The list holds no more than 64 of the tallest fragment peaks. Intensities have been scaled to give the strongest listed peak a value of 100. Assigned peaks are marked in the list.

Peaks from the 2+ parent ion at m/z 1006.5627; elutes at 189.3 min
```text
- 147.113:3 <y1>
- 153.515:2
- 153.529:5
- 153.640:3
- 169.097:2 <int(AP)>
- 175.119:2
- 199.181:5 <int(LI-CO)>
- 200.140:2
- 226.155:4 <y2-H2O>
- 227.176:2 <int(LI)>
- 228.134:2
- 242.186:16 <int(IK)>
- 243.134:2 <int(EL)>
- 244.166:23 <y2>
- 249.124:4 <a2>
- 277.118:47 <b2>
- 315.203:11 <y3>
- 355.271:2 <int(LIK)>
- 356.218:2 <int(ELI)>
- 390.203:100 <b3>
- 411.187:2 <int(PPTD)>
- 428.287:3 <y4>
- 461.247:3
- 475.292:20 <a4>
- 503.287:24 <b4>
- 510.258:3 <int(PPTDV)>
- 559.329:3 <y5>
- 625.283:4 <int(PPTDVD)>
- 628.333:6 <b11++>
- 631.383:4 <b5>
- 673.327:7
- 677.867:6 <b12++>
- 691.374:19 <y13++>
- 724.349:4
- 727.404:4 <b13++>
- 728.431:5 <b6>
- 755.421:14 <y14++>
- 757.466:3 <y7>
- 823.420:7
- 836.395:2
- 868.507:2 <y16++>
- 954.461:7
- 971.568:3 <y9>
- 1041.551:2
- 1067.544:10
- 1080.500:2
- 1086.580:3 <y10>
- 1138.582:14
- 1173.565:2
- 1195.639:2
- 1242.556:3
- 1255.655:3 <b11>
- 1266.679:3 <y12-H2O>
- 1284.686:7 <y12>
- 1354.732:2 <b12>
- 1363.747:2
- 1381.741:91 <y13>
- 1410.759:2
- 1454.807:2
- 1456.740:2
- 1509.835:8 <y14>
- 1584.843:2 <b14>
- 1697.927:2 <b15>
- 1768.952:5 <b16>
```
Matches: {"FELIKPPTDVDVVMIAPK": "99%"}
Modifications: none | Calculated mass: 2011.1064 Da | Cleavages seen: 14 of 17 | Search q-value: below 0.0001 | Stretches of unproven order: F1-E2, P7-T8, V10-D11

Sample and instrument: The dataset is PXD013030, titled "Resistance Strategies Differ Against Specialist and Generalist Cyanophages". Recorded for this sample: organism: Synechococcus; treatment: cyanophage infection. enzyme=trypsin. The instrument in this experiment was Q Exactive; ions were fragmented by HCD.